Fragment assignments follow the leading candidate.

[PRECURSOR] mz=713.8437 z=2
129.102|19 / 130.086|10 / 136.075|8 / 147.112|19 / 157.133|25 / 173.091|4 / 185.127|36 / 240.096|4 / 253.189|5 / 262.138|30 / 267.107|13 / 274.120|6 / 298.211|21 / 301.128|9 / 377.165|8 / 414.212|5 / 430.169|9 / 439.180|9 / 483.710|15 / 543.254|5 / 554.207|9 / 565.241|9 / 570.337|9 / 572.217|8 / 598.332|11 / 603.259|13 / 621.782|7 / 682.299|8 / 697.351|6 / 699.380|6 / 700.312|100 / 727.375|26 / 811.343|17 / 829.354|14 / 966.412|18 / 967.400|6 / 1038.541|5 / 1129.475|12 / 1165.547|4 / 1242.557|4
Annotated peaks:
y1 +K: 147.112
y2 +D: 262.138
y3 +D: 377.165
y5 +PE: 603.259
y6 +P: 700.312
y7 +E: 829.354
y8 +H: 966.412
y8++: 483.710
y9 +Y: 1129.475
y9++: 565.241
y10 +L: 1242.557
y10++: 621.782
b2 +AL: 185.127
b3 +L: 298.211
b5 +YH: 598.332
b6 +E: 727.375
b10: 1165.547
y1-H2O: 129.102
y1-NH3: 130.086
y6-H2O: 682.299
y7-H2O: 811.343
a2: 157.133
a5: 570.337
a6: 699.380
internal HE: 267.107
internal YH: 301.128
internal LYH: 414.212
internal YHE: 430.169
internal PPED: 439.180
internal LYHE: 543.254
internal PPEDD: 554.207
Imm-Y: 136.075
Match: ALLYHEPPEDDK, probability 0.99
Mods: none
Elemental formula: C64H95N15O22
Calculated mass: 1425.6776 Da
Precursor mass error: -3.3 ppm
Explained intensity: 92%
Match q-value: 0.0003
Protein: Calsequestrin-1 (Casq1, O09165)
Protein's organism: Mus musculus
Neutral mass: 1425.673 Da
Peptide ends: one end was not made by the enzyme

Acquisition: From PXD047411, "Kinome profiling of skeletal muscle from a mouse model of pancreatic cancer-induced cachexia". Sampled organism(s): Mus musculus. The study examines how pancreatic cancer-induced cachexia changes the active kinome of skeletal muscle. Mice received orthotopic pancreatic cancer cells or a sham surgery. Quadriceps muscle was collected when tumour-bearing mice showed cachexia and was profiled by kinase inhibitor bead enrichment and LC-MS/MS. The protease here was trypsin. MS instrument: Q Exactive HF | fragmentation: HCD.